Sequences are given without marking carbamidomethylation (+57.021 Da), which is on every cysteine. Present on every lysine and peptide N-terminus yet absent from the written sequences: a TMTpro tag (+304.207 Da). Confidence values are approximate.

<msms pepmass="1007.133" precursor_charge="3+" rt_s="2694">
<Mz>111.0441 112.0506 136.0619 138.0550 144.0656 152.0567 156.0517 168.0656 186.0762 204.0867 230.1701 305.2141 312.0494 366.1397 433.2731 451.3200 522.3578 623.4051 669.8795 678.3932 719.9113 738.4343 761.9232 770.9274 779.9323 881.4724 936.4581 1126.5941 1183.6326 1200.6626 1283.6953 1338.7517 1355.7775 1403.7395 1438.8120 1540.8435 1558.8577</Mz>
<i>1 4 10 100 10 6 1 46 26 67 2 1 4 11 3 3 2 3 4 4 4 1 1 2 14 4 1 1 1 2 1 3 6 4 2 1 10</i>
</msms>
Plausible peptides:
1. QAN(+1663.61)DTAK (prob. 90%)
PTMs: an N-glycan of composition HexNAc5Hex4 on N3; Monoisotopic mass: 3018.3783 Da; Bonds covered: 5 of 6
Explained peaks: 138.0550 = oxonium HexNAc fragment, 144.0656 = oxonium HexNAc fragment, 168.0656 = oxonium HexNAc-2H2O, 186.0762 = oxonium HexNAc-H2O, 204.0867 = oxonium HexNAc, 305.2141 = cleaved tag, 366.1397 = oxonium HexHexNAc, 433.2731 = b1, 451.3200 = y1, 522.3578 = y2, 623.4051 = y3, 678.3932 = Y0^2, 738.4343 = y4, 779.9323 = Y1^2, 881.4724 = Y2^2, 1355.7775 = Y0, 1558.8577 = Y1

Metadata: Sample from Homo sapiens. Enzyme used for proteolysis: trypsin. Instrument = Orbitrap Exploris 480; fragmentation = HCD.